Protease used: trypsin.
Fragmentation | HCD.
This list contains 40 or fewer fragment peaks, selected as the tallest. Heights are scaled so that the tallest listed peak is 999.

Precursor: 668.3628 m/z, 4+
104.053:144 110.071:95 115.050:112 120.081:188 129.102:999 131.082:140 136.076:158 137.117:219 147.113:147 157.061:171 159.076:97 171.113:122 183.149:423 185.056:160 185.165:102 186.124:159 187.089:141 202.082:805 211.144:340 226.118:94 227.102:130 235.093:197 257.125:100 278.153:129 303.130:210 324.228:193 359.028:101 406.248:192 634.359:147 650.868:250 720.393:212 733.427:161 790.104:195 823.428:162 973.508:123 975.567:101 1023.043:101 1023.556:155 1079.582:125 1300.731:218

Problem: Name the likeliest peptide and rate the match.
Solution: SNTPILVDGKDVMPEVNKVLDKMK 99%

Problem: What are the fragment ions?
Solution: 129.102 is y1-H2O, 202.082 is b2, 183.149 is internal PI-CO, 211.144 is internal PI, 650.868 is y11(2+), 1300.731 is y11, 303.130 is b3, 790.104 is y21(3+), 324.228 is internal PIL, 406.248 is y3, 733.427 is y6, 185.056 is b2-NH3, 186.124 is internal GK, 147.113 is y1, 634.359 is y5, 104.053 is imm(M), 227.102 is internal PE, 278.153 is y2, 1079.582 is y19(2+), 973.508 is y17(2+), 975.567 is y8, 1023.043 is y18(2+)